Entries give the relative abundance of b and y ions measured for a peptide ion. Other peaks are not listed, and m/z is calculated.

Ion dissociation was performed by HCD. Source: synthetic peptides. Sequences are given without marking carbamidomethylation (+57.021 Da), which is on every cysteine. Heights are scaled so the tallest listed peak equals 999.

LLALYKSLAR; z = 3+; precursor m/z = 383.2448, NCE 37
175.1190 → 330 [y1]
227.1754 → 120 [b2]
246.1561 → 100 [y2]
298.2125 → 70 [b3]
359.2401 → 130 [y3]
369.2189 → 90 [y6++]
425.7609 → 40 [y7++]
446.2722 → 999 [y4]
461.2794 → 40 [y8++]
574.3599 → 729 [b5]
737.4304 → 659 [y6]
850.5145 → 130 [y7]
921.5516 → 40 [y8]

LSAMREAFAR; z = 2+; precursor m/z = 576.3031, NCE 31
175.1190 → 999 [y1]
201.1234 → 280 [b2]
246.1561 → 70 [y2]
272.1605 → 120 [b3]
375.2063 → 90 [y6++]
393.2245 → 50 [y3]
440.7265 → 90 [y7++]
464.2616 → 430 [y4]
476.2451 → 180 [y8++]
519.7611 → 250 [y9++]
559.3021 → 190 [b5]
593.3042 → 390 [y5]
688.3447 → 200 [b6]
759.3818 → 180 [b7]
906.4502 → 360 [b8]
977.4873 → 709 [b9]

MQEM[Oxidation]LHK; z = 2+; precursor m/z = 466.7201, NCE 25
147.1128 → 382 [y1]
260.1064 → 579 [b2]
284.1717 → 160 [y2]
389.1489 → 49 [b3]
397.2558 → 86 [y3]
401.1998 → 407 [y6++]
544.2912 → 136 [y4]
673.3338 → 999 [y5]
786.3273 → 234 [b6]
801.3923 → 444 [y6]

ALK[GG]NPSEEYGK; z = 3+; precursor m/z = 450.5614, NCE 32
147.1128 → 210 [y1]
185.1284 → 250 [b2]
204.1343 → 669 [y2]
319.6847 → 30 [b5++]
367.1976 → 889 [y3]
405.1874 → 529 [y7++]
427.2664 → 330 [b3]
496.2402 → 490 [y4]
541.3093 → 340 [b4]
583.2778 → 40 [y9++]
625.2828 → 929 [y5]
712.3148 → 719 [y6]
809.3676 → 999 [y7]
923.4105 → 210 [y8]

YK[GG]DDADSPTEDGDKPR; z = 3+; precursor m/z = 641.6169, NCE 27
136.0744 → 110 [imm Y]
200.6370 → 60 [y3++]
272.1717 → 100 [y2]
286.6612 → 90 [y5++]
344.1747 → 60 [y6++]
400.2667 → 120 [y3]
406.2085 → 170 [b2]
408.6960 → 50 [y7++]
411.6669 → 40 [b6++]
455.1829 → 40 [b7++]
459.2198 → 20 [y8++]
503.7093 → 30 [b8++]
507.7462 → 509 [y9++]
515.2936 → 30 [y4]
521.2354 → 70 [b3]
551.2622 → 360 [y10++]
554.2331 → 40 [b9++]
572.3151 → 170 [y5]
608.7756 → 70 [y11++]
636.2624 → 130 [b4]
644.2942 → 150 [y12++]
687.3420 → 260 [y6]
701.8077 → 160 [y13++]
707.2995 → 50 [b5]
759.3212 → 999 [y14++]
762.2921 → 10 [b13++]
816.3846 → 210 [y7]
822.3264 → 220 [b6]
880.3901 → 140 [y15++]
909.3585 → 340 [b7]
917.4323 → 190 [y8]
1014.4850 → 150 [y9]
1101.5171 → 40 [y10]
1107.4589 → 30 [b9]
1236.5015 → 10 [b10]
1351.5284 → 20 [b11]